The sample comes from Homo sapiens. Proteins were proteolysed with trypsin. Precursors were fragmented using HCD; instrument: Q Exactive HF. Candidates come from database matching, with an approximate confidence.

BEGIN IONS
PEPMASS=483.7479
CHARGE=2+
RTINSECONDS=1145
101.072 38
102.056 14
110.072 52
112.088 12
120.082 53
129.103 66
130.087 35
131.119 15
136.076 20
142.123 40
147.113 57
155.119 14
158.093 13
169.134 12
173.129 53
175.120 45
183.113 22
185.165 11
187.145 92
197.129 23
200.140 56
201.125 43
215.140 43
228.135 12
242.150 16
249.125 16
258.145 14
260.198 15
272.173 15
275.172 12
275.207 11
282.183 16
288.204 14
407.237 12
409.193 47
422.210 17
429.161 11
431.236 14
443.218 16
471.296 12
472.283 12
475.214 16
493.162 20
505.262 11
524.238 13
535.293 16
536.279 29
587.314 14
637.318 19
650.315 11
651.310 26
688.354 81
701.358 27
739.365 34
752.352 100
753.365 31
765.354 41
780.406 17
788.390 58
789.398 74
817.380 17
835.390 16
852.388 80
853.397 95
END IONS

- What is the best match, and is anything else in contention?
  ITTDEM[+15.9949]IK - 99%

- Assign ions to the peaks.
  102.056 -> immonium E, 129.103 -> y1-H2O, 130.087 -> y1-NH3, 147.113 -> y1, 187.145 -> a2, 197.129 -> b2-H2O, 215.140 -> b2, 260.198 -> y2, 407.237 -> y3, 493.162 -> TDEM[+15.9949] internal, 536.279 -> y4, 651.310 -> y5, 688.354 -> y6-CH4SO, 752.352 -> y6, 789.398 -> y7-CH4SO, 835.390 -> y7-H2O, 853.397 -> y7

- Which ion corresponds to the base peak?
  For m/z 752.352, the assignment is y6: the last 6 residues (TDEMIK), charge 1+.